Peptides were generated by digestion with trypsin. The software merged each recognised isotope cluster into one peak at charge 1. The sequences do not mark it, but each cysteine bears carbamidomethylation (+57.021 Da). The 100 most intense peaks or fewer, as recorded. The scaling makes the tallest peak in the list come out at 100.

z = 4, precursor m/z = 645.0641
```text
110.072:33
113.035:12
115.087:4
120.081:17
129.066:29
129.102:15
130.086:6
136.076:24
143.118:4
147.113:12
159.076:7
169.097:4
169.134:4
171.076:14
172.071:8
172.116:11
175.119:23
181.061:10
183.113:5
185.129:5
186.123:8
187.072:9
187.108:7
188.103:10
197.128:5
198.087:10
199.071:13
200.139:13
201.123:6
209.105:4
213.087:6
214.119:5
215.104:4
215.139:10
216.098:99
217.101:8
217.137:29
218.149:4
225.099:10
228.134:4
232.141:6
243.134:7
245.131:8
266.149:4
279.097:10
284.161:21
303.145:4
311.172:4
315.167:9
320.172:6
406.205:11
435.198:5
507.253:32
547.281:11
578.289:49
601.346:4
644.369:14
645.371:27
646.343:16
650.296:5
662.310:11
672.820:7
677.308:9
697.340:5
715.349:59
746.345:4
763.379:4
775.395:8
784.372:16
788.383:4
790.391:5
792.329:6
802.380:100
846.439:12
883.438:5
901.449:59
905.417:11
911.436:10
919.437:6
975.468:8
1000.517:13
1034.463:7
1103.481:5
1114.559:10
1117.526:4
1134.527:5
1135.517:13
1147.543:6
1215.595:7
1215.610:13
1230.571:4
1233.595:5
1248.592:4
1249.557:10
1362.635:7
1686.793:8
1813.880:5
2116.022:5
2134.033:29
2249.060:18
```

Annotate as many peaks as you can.
175.12: y1 +R | 406.21: y4 +GSS | 507.25: y5 +T | 578.29: y6 +A | 715.35: y7 +H | 802.38: y8 +S | 901.45: y9 +V | 1000.52: y10 +V | 1114.56: y11 +N | 1215.61: y12 +T | 2134.03: y19 | 2249.06: y20 +D | 216.10: b2 +TN | 763.38: b6 | 1233.60: b10 | 1362.64: b11 +E | 697.34: y7-H2O | 784.37: y8-H2O | 883.44: y9-H2O | 2116.02: y19-H2O | 198.09: b2-H2O | 199.07: b2-NH3 | 311.17: b3-H2O | 746.35: b6-NH3 | 1103.48: b9-NH3 | 188.10: a2 | 159.08: internal TG | 169.10: internal VS-H2O | 186.12: internal NV-CO | 187.11: internal VS | 200.14: internal NI-CO | 209.11: internal HA | 214.12: internal NV | 215.14: internal EL-CO | 225.10: internal SH | 228.13: internal NI | 243.13: internal EL | 279.10: internal DY | 315.17: internal TNV | 320.17: internal YR | 435.20: internal DYR | 110.07: H immonium | 136.08: Y immonium | 217.10: b2 isotope

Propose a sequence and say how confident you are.
#1 TNIDYRPMELETNVVSHATGSSR, probability 99%